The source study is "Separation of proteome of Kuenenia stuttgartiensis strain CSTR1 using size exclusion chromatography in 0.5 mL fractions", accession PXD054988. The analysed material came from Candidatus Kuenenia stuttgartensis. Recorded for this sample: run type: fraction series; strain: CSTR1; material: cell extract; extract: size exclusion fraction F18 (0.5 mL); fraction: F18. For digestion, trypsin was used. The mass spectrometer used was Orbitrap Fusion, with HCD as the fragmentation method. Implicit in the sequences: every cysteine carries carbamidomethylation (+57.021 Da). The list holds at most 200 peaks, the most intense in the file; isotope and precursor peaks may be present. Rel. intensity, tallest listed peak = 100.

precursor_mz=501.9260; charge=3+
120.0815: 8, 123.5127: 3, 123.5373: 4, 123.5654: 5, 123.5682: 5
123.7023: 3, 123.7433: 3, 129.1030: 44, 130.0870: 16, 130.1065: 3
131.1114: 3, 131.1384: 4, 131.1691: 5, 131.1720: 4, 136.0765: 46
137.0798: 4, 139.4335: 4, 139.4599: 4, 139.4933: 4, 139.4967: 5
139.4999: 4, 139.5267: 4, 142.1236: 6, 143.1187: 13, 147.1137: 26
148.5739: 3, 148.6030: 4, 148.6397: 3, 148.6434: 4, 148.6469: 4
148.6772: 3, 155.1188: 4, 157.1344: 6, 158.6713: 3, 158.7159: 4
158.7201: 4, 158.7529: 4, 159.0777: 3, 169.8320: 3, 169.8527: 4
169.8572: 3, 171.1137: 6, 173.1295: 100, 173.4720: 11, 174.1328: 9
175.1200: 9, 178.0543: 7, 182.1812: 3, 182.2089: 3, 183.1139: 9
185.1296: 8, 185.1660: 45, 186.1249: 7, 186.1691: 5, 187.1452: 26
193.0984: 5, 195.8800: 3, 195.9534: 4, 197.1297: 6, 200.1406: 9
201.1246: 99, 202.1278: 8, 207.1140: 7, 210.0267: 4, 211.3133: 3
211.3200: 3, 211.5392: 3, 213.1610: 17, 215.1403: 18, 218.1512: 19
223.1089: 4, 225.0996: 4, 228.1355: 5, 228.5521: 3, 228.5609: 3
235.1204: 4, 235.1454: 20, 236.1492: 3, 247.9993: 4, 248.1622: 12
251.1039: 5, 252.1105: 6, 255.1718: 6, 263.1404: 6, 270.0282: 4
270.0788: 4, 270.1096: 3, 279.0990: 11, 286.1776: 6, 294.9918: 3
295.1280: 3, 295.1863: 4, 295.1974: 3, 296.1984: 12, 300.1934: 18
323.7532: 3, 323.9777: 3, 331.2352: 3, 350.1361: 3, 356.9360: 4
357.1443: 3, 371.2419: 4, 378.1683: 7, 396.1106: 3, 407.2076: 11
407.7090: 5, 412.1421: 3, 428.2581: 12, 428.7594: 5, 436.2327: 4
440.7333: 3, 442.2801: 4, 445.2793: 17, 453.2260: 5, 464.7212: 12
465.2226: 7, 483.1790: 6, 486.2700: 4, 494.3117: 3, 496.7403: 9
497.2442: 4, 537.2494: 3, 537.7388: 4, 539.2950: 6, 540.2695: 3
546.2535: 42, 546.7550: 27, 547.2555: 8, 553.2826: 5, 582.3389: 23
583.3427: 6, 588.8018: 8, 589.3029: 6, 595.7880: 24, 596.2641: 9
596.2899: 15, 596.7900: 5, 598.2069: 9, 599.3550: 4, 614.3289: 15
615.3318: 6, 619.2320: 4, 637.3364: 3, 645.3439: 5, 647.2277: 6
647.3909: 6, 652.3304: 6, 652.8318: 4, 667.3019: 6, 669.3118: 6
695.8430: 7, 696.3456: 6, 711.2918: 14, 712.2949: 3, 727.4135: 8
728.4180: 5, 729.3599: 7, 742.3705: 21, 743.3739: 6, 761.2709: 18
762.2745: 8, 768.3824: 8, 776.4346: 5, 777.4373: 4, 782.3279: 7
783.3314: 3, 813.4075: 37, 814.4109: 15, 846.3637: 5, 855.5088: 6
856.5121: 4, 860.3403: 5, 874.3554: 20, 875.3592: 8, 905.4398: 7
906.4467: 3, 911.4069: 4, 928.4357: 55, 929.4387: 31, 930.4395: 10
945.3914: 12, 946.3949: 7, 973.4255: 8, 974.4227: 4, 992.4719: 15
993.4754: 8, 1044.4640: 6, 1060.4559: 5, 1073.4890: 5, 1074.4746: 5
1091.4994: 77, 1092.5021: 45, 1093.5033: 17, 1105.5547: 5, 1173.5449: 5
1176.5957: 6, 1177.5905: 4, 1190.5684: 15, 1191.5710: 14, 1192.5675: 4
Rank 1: ISLVYDACHNIAK
Confidence: high
Other possibilities: n/a
Modified residues: only the fixed ones
Calculated mass: 1502.7551 Da
Precursor error: +0.7 ppm
Share of listed intensity explained: 61%
Source protein: tRNA-splicing ligase RtcB (rtcB, Q1PY19)
Protein positions: 323-335
Precursor neutral mass: 1502.756 Da
Order not fixed by the main ion series: none
Peak assignments:
173.1295 a2
201.1246 b2
1091.4994 y9
928.4357 y8
136.0765 imm Y
185.1660 internal LV-CO
1092.5021 y9 13C
129.1030 y1-H2O
546.2535 y9(2+)
813.4075 y7
929.4387 y8 13C
546.7550 y9(2+) 13C
147.1137 y1
595.7880 y10(2+)
582.3389 y5
742.3705 y6
235.1454 internal VY-CO
218.1512 y2
300.1934 internal SLV
445.2793 y4
213.1610 internal LV
1093.5033 y9 13C2
130.0870 y1-NH3
596.2899 y10(2+) 13C
1190.5684 y10
814.4109 y7 13C
1191.5710 y10 13C
296.1984 b3-H2O
464.7212 y8(2+)
407.2076 y7(2+)
279.0990 internal YD
930.4395 y8 13C2
174.1328 a2 13C
200.1406 y2-H2O
183.1139 b2-H2O
547.2555 y9(2+) 13C2
185.1296 internal IA
202.1278 b2 13C
378.1683 internal VYD
465.2226 y8(2+) 13C
695.8430 y12(2+)
583.3427 y5 13C
157.1344 internal IA-CO
743.3739 y6 13C
483.1790 internal ACHN
652.3304 y11(2+)
263.1404 internal VY
696.3456 y12(2+) 13C
252.1105 internal HN
596.7900 y10(2+) 13C2
407.7090 y7(2+) 13C
186.1691 internal LV-CO 13C
228.1355 internal NI
251.1039 internal YD-CO
1074.4746 y9-NH3
1073.4890 y9-H2O
1173.5449 b10
137.0798 imm Y 13C
652.8318 y11(2+) 13C
911.4069 y8-NH3
436.2327 internal HNIA
537.7388 y9-NH3(2+)
1192.5675 y10 13C2
236.1492 internal VY-CO 13C
331.2352 y3
412.1421 internal CHN
537.2494 y9-H2O(2+)
130.1065 y1-H2O 13C
350.1361 internal YDA